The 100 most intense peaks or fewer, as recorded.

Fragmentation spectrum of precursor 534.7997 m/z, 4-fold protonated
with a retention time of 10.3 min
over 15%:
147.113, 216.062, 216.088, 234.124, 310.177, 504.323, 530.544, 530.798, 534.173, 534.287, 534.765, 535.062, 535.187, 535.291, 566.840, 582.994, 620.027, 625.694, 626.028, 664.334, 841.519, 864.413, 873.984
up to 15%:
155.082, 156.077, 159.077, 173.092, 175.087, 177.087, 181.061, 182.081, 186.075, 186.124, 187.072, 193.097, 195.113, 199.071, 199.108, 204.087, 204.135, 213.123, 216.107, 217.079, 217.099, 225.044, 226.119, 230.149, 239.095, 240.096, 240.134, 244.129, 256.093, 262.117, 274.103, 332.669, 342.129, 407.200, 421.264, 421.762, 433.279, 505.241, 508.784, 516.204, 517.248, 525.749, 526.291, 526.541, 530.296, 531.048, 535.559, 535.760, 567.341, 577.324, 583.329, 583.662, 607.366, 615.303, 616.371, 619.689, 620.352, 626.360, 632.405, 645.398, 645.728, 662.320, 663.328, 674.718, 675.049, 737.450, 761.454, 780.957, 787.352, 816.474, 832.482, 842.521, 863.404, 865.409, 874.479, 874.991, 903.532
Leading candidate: NFKDASGGKVTKAAEKATKGK - high
Mods: none
Monoisotopic mass: 2135.1699 Da
Mass error: -0.1 ppm
Intensity explained: 32%
Bonds covered: 16 of 20
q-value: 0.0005
From protein: Elongation factor 1-alpha (HERILL_LOCUS476, A0A411NQB1)
Protein positions: 442-462
Protein's organism: Hermetia illucens
Order taken from the database: G7-K9, T11-K12, T18-K19
Explained peaks:
m/z 234.124: a2
m/z 625.694: y19+++
m/z 626.028: y19+++ 13C
m/z 530.798: prec-NH3++++ 13C
m/z 582.994: y18+++
m/z 530.544: prec-NH3++++
m/z 504.323: y5
m/z 566.840: y11++
m/z 873.984: y18++
m/z 147.113: y1
m/z 204.135: y2
m/z 903.532: y9
m/z 737.450: y15++
m/z 531.048: prec-NH3++++ 13C2
m/z 583.329: y18+++ 13C
m/z 186.124: y2-H2O
m/z 626.360: y19+++ 13C2
m/z 530.296: prec-H2O++++
m/z 632.405: y6
m/z 616.371: y12++
m/z 874.479: y18++ 13C
m/z 832.482: y8
m/z 816.474: y17++
m/z 274.103: int. DAS
m/z 583.662: y18+++ 13C2
m/z 567.341: y11++ 13C
m/z 674.718: y20+++
m/z 607.366: y12-H2O++
m/z 675.049: y20+++ 13C
m/z 262.117: b2
m/z 780.957: y16++
m/z 505.241: b4
m/z 761.454: y7
m/z 433.279: y4
m/z 256.093: int. DAS-H2O

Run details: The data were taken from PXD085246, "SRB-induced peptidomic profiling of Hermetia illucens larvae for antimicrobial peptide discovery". Source organism: Hermetia illucens. Sample details: material: whole larvae; time: fifth-instar larvae, 24 h after challenge; treatment: untreated control; extract: 8 M urea lysate, ultrafiltration filtrate (peptides). The peptides were measured without protease digestion. Mass spectrometer: Q Exactive HF-X. Fragmentation method: HCD.